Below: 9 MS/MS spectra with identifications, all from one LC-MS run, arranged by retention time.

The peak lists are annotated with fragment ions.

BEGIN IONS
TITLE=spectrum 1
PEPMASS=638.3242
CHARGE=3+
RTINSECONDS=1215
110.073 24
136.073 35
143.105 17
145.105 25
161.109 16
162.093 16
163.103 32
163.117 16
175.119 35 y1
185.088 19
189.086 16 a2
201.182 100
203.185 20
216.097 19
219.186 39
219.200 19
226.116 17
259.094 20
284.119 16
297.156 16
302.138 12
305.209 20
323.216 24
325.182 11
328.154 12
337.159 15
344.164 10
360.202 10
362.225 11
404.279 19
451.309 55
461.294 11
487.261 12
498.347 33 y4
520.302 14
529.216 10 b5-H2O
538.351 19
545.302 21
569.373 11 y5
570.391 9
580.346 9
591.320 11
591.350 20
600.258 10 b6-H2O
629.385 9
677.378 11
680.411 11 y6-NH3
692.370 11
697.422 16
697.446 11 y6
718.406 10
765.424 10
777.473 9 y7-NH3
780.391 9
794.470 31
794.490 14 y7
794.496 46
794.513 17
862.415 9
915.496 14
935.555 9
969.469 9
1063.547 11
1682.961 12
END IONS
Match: (ac)-SSQTTATEAAEPQAPLLR
Posterior probability: 0.90
Close rivals: none
Molecular formula: C80H133N23O31
Share of listed intensity explained: 13%
Protein's organism: Arachis hypogaea

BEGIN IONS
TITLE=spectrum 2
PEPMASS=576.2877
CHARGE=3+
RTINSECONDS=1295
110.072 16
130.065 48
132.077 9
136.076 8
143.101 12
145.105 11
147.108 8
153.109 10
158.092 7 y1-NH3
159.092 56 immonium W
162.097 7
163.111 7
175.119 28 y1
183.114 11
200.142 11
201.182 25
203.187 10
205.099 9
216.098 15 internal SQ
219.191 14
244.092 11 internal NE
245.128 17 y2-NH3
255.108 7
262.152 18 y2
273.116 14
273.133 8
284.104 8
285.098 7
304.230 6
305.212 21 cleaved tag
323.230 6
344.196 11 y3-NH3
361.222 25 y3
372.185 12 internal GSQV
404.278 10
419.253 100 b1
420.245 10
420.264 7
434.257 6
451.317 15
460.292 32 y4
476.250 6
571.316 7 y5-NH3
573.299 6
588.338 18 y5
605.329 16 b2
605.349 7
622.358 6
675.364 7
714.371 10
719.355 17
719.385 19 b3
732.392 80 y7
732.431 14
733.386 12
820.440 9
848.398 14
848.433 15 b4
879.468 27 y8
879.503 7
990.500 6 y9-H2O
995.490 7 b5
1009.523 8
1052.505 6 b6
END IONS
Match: (itraq8)-NWNEFGSQVVSR
Posterior probability: 0.99
Close rivals: none
Molecular formula: C69[13C]7H115N22[15N]O23
Share of listed intensity explained: 55%
Protein's organism: Arachis hypogaea

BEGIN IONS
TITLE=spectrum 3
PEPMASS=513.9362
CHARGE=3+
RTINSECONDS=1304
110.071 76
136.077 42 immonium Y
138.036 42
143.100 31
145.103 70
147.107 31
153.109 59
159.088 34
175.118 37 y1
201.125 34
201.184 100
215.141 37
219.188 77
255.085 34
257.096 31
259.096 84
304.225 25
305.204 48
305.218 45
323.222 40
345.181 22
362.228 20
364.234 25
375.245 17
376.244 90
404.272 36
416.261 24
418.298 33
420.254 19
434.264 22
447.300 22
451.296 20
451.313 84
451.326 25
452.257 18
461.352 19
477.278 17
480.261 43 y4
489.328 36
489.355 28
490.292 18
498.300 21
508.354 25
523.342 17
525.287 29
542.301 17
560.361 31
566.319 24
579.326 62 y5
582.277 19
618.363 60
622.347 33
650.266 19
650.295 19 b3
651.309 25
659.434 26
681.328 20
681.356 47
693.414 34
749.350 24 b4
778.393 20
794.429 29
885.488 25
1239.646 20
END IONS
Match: (itraq8)-DDDVVIVAAYR
Posterior probability: 0.90
Close rivals: none
Molecular formula: C61[13C]7H110N17[15N]O22
Share of listed intensity explained: 10%

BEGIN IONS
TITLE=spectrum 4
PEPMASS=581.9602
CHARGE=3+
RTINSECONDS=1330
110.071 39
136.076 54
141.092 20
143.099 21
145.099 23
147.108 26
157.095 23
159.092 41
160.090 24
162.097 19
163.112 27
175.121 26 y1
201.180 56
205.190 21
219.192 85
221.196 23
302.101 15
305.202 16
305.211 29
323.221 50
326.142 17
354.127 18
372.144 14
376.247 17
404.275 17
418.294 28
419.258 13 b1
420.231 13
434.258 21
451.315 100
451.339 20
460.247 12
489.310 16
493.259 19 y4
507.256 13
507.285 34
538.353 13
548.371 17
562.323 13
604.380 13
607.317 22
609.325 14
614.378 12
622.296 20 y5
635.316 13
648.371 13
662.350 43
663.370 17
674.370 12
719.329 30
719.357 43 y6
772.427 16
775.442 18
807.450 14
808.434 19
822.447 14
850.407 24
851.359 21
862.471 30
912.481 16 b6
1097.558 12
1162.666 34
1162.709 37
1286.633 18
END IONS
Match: (itraq8)-NSFTGTIPENFGR
Posterior probability: 0.90
Close rivals: none
Molecular formula: C70[13C]7H118N21[15N]O24
Share of listed intensity explained: 9%

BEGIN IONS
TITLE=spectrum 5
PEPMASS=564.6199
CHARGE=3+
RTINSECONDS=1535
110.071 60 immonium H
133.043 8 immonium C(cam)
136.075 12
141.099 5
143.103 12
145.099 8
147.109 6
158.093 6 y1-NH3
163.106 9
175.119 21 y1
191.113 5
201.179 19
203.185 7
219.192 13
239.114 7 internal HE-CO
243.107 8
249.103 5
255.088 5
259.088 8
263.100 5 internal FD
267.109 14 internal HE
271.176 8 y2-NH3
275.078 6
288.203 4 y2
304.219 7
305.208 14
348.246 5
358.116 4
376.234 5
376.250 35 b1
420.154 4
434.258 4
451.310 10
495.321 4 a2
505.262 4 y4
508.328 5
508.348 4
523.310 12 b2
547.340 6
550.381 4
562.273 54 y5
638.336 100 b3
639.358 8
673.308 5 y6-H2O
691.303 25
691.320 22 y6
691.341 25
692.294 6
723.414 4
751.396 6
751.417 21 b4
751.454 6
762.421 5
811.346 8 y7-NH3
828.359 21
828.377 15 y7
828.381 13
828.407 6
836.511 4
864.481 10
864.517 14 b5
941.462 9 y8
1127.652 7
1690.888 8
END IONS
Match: (itraq8)-AFDLLHEGGC(cam)LR
Posterior probability: 0.99
Close rivals: none
Molecular formula: C67[13C]7H118N21[15N]O21S
Share of listed intensity explained: 55%

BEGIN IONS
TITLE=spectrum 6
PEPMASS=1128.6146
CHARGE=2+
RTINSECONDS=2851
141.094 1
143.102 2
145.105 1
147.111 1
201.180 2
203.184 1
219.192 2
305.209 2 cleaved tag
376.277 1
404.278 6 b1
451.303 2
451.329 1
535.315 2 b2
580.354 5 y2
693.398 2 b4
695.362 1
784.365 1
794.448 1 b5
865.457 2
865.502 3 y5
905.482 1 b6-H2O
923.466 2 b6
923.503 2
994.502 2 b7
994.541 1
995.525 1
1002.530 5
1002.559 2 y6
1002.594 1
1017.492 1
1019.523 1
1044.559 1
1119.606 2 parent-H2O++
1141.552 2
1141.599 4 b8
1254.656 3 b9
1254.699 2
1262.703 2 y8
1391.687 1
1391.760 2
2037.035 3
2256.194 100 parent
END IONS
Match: (itraq8)-VMSATEAFIHGLDEK(itraq8)
Posterior probability: 0.99
Close rivals: none
Molecular formula: C86[13C]14H162N24[15N]2O30S
Share of listed intensity explained: 77%
Protein's organism: Arachis hypogaea

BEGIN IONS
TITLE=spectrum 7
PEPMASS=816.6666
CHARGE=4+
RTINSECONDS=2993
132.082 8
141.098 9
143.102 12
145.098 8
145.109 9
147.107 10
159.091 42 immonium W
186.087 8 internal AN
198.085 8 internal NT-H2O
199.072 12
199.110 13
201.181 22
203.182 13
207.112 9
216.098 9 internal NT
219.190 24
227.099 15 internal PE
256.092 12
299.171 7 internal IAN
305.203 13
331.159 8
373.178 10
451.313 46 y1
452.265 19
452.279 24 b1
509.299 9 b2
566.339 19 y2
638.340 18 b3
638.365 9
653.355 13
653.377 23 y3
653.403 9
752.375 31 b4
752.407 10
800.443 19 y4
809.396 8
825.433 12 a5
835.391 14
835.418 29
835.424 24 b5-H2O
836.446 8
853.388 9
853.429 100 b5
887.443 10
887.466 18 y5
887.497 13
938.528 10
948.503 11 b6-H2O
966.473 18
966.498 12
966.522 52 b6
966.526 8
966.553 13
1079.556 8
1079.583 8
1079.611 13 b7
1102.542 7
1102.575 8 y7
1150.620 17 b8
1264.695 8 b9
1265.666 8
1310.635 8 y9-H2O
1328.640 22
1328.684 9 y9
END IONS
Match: (itraq8)-FGENTIIANIDTGVWPESQSFSDK(itraq8)
Posterior probability: 0.99
Close rivals: none
Molecular formula: C132[13C]14H223N35[15N]2O47
Share of listed intensity explained: 55%

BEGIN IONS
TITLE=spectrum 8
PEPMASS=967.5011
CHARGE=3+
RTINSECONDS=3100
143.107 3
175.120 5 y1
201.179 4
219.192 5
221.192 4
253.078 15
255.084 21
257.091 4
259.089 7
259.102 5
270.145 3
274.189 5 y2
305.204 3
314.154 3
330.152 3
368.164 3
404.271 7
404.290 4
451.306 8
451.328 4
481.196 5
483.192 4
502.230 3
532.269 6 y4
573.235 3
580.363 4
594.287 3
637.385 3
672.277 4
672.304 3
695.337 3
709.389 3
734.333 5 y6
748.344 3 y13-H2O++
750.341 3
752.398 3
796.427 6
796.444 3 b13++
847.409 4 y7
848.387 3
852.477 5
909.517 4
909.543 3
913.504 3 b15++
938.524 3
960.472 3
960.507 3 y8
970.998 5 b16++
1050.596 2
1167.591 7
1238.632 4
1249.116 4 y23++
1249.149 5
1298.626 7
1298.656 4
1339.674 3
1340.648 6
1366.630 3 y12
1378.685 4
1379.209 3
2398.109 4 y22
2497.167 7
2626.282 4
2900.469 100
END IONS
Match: (itraq8)-VVGALRDEGVSFGSFDILSDEEVR
Posterior probability: 0.90
Close rivals: none
Molecular formula: C120[13C]7H202N33[15N]O43
Share of listed intensity explained: 14%
Protein's organism: Arachis hypogaea

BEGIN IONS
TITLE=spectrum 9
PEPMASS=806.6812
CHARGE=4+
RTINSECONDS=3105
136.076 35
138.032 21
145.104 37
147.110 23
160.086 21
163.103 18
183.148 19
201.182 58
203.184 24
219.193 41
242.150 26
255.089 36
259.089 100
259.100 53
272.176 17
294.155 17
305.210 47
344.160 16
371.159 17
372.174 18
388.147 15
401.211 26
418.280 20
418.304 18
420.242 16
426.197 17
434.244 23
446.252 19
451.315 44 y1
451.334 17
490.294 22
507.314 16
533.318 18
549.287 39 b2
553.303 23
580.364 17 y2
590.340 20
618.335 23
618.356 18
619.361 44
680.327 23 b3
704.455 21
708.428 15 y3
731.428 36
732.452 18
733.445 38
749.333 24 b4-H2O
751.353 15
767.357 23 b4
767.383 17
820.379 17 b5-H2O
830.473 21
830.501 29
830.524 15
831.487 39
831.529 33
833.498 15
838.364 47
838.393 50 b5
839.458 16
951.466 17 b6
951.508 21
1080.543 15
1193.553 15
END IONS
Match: (itraq8)-EDMSALQNLFASTK(itraq8)EELQEK(itraq8)
Posterior probability: 0.90
Close rivals: none
Molecular formula: C119[13C]21H231N34[15N]3O46S
Share of listed intensity explained: 16%

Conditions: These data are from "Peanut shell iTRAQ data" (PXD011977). Biological source: Arachis hypogaea. iTRAQ-labelled peptides pooled, fractionated by high-pH (pH 9.8) reversed-phase HPLC on a Prominence system, fractions analysed on a TripleTOF 5600. Recorded for this sample: run type: fraction series; material: shell; extract: high-pH reversed-phase peptide fraction; itraq channels: mixed treatment conditions. Proteins were proteolysed with trypsin. The instrument was TripleTOF 5600.